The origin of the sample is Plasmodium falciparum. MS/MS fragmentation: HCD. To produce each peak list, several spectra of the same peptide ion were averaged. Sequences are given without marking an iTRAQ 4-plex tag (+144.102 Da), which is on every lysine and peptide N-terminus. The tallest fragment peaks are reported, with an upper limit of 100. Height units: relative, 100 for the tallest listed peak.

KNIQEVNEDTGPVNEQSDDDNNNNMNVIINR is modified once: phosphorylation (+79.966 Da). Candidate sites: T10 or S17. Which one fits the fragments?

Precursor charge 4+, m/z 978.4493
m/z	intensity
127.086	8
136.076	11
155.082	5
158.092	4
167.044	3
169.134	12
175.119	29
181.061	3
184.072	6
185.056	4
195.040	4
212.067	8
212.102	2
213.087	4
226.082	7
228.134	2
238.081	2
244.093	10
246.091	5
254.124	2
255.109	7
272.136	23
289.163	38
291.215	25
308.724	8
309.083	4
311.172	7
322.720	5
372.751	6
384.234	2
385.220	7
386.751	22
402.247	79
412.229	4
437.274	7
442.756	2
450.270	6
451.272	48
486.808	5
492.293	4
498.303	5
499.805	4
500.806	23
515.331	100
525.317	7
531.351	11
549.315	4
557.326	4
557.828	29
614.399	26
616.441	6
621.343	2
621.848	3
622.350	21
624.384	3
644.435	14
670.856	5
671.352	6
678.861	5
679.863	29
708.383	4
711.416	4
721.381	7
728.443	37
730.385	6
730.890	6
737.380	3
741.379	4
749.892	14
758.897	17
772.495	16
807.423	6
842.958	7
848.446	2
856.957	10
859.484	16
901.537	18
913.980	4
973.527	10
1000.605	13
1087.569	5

The signal assigned to b10^2+ at 730.385, b11^2+ at 758.897 and b13^2+ at 856.957 is compatible with S17 and not with T10. KNIQEVNEDTGPVNEQS(ph)DDDNNNNMNVIINR, modified at S17.

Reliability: 99%
Fragment matches:
y4	515.331
y3	402.247
b5^2+	451.272
y2	289.163
y6	728.443
b7^2+	557.828
b9^2+	679.863
y1	175.119
y5	614.399
b6^2+	500.806
y2-NH3	272.136
b4^2+	386.751
b8^2+	622.350
b5	901.537
b11^2+	758.897
y7	859.484
b4	772.495
b3	644.435
b11-H2O^2+	749.892
b6	1000.605
b2	531.351
int NE	244.093
b13^2+	856.957
y8	973.527
int GP-CO	127.086
y3-NH3	385.220
int PVN	311.172
int NE-H2O	226.082
b10-H2O^2+	721.381
b9-NH3^2+	671.352
b10^2+ 13C	730.890
a3	616.441
b10^2+	730.385
b12^2+	807.423
int GP	155.082
int NM	246.091
b3^2+	322.720
y9	1087.569
b9-H2O^2+	670.856
y4-NH3	498.303
b14^2+	913.980
y1-NH3	158.092
y6-NH3	711.416
b6-NH3^2+	492.293
b7-NH3^2+	549.315
b13-NH3^2+	848.446
b5-NH3^2+	442.756
y3-H2O	384.234
int NI	228.134